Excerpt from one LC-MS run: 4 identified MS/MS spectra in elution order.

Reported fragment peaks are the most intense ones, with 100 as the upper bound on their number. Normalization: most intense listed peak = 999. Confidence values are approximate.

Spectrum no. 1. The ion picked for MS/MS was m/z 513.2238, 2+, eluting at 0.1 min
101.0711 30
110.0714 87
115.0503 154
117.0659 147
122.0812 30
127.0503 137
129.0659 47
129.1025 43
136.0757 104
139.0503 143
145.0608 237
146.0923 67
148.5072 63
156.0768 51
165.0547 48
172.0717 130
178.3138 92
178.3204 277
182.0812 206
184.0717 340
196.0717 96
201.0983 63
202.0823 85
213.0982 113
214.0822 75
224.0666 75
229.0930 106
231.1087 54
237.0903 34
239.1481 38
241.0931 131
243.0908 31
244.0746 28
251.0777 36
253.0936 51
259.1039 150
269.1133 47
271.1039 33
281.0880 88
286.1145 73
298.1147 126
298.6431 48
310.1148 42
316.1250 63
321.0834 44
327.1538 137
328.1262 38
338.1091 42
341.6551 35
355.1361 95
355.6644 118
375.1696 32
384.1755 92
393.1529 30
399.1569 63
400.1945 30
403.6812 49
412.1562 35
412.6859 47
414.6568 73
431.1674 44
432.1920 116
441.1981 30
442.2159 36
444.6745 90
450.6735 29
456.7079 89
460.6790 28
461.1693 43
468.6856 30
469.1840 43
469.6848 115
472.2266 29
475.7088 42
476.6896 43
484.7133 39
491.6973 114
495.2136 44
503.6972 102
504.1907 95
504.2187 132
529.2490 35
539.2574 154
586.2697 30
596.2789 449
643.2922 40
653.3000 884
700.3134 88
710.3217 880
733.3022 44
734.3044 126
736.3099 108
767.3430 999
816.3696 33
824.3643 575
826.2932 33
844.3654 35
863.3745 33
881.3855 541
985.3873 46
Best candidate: GSGGGGGGGRGSY 0.99
Molecular formula: C39H60N16O17; Explained intensity: 69%; Measured neutral mass: 1024.433 Da
Peak annotations:
115.0503 → internal GG
117.0659 → a2
127.0503 → b2-H2O
136.0757 → immonium Y
145.0608 → b2
172.0717 → internal GGG
182.0812 → y1
184.0717 → b3-H2O
202.0823 → b3
229.0930 → internal GGGG
231.1087 → a4
241.0931 → b4-H2O
259.1039 → b4
269.1133 → y2
298.1147 → b5-H2O
298.6431 → y6²⁺
316.1250 → b5
327.1538 → y7²⁺
341.6551 → b10-H2O²⁺
355.1361 → b6-H2O
355.6644 → y8²⁺
375.1696 → y9-H2O²⁺
384.1755 → y9²⁺
403.6812 → y10-H2O²⁺
412.1562 → b7-H2O
412.6859 → y10²⁺
432.1920 → y11-H2O²⁺
441.1981 → y11²⁺
469.1840 → b8-H2O
475.7088 → y12-H2O²⁺
484.7133 → y12²⁺
504.2187 → prec-H2O²⁺
539.2574 → y5
596.2789 → y6
653.3000 → y7
700.3134 → b10
710.3217 → y8
767.3430 → y9
816.3696 → a12
824.3643 → y10
844.3654 → b12
863.3745 → y11-H2O
881.3855 → y11

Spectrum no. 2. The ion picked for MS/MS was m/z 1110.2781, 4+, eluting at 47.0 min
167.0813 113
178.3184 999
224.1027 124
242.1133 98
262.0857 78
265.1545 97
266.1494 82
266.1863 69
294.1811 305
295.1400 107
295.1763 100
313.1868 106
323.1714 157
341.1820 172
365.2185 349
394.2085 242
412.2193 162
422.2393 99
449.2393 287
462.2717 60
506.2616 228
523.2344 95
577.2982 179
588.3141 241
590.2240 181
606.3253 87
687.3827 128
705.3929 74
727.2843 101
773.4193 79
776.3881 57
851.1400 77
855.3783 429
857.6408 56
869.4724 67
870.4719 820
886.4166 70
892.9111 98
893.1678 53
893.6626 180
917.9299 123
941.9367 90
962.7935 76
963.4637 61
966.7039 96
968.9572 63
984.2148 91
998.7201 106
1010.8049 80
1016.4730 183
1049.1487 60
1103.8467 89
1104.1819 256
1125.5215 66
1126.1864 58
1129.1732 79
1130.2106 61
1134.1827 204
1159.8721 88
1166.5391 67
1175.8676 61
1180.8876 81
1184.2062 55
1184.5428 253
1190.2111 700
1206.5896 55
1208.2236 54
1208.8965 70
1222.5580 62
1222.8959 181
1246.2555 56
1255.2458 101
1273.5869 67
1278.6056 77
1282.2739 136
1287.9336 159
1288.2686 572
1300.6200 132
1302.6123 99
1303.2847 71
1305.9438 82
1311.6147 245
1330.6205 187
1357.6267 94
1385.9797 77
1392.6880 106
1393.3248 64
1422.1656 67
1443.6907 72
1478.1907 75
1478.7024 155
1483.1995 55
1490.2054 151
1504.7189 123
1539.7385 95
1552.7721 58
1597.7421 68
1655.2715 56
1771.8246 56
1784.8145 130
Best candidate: TC[Carbamidomethyl]NVDHKPSNTKVDKTVERKC[Carbamidomethyl]C[Carbamidomethyl]VEC[Carbamidomethyl]PPC[Carbamidomethyl]PAPPVAGPSVF 0.90
Molecular formula: C187H301N55O60S5; Explained intensity: 51%; Measured neutral mass: 4437.083 Da
Peak annotations:
224.1027 → internal GPS-H2O
242.1133 → internal GPS
262.0857 → b2
265.1545 → y2
266.1494 → internal PAP
294.1811 → internal PPV
295.1763 → internal KPS-H2O
313.1868 → internal KPS
341.1820 → internal GPSV
365.2185 → internal APPV
422.2393 → internal PPVAG
449.2393 → y4
462.2717 → internal PAPPV
506.2616 → y5
523.2344 → internal PPC[Carbamidomethyl]PA
577.2982 → y6
590.2240 → b5
727.2843 → b6
773.4193 → y8
855.3783 → b7
870.4719 → y9
962.7935 → b24³⁺
1134.1827 → b28³⁺
1166.5391 → b29³⁺
1184.5428 → y21-NH3²⁺
1190.2111 → b30³⁺
1222.5580 → b31³⁺
1222.8959 → b31³⁺ iso1
1287.9336 → b33³⁺
1288.2686 → b33³⁺ iso1
1311.6147 → b34³⁺
1330.6205 → b35³⁺
1357.6267 → y24²⁺
1392.6880 → y14
1443.6907 → b24²⁺
1784.8145 → b30²⁺

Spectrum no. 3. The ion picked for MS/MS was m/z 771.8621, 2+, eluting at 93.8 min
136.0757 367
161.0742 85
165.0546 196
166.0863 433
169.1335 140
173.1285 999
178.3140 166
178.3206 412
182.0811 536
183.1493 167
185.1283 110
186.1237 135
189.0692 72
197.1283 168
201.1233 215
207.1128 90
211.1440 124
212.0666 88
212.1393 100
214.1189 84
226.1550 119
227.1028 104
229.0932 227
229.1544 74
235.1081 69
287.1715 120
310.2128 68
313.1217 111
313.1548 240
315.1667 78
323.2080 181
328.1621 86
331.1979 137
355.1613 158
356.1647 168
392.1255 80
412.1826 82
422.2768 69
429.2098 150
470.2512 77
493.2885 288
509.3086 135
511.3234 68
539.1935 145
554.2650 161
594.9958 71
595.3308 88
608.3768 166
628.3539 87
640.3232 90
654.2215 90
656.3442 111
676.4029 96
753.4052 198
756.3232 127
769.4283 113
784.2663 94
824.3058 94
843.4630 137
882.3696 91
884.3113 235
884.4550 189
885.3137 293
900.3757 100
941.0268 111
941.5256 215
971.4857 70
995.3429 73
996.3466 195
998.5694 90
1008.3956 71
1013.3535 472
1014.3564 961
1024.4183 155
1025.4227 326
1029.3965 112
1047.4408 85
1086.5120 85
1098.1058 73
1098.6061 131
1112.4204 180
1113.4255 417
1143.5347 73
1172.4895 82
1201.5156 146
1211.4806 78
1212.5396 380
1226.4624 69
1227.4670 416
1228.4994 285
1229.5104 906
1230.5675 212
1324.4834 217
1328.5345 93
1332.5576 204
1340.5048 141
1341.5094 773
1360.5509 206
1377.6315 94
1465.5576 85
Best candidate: KTTPPMLDSDGSFF 0.90
Molecular formula: C69H103N15O23S; Explained intensity: 10%; Measured neutral mass: 1541.710 Da
Peak annotations:
166.0863 → y1
212.1393 → b2-H2O
313.1548 → y2
331.1979 → b3
656.3442 → b6
769.4283 → b7
884.4550 → b8
971.4857 → b9
1086.5120 → b10
1143.5347 → b11
1230.5675 → b12
1377.6315 → b13

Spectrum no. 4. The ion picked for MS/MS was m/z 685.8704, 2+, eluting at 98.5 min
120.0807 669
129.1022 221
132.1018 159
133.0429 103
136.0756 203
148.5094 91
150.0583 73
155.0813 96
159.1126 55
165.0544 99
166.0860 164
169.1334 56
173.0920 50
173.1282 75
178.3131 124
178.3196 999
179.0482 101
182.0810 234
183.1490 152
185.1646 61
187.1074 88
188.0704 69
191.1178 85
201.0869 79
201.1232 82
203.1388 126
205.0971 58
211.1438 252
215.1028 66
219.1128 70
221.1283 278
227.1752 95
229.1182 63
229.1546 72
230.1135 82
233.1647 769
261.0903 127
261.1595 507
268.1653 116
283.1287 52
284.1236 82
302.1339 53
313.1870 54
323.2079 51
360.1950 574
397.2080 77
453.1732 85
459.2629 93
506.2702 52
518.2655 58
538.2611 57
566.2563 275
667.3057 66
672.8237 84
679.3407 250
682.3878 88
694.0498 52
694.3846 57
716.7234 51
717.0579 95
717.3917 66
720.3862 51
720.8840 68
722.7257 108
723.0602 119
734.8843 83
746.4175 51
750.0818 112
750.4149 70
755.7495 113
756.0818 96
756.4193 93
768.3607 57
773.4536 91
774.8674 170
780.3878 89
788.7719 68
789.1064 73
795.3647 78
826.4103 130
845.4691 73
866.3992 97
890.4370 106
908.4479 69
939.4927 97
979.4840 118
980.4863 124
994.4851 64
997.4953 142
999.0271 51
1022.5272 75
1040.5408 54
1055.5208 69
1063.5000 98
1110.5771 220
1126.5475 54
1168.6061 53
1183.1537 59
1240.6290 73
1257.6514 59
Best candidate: IFIDEAHITQAL 0.99
Molecular formula: C63H99N15O19; Explained intensity: 28%; Measured neutral mass: 1369.726 Da
Peak annotations:
120.0807 → immonium F
132.1018 → y1
203.1388 → y2
233.1647 → a2
261.1595 → b2
313.1870 → y3-H2O
453.1732 → internal DEAH
682.3878 → y6
826.4103 → b7
939.4927 → b8
979.4840 → y9-H2O
980.4863 → y9-H2O iso1
997.4953 → y9
1022.5272 → b9-H2O
1040.5408 → b9
1110.5771 → y10
1168.6061 → b10
1240.6290 → y11-NH3
1257.6514 → y11

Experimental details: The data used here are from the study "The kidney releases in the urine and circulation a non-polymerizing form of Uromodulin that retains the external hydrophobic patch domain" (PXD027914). Organism(s): Homo sapiens. Experimental condition: method: Orbitrap Fusion Lumos, chymotrypsin digest, EThcD. For digestion, chymotrypsin was used. Precursor fragmentation: HCD.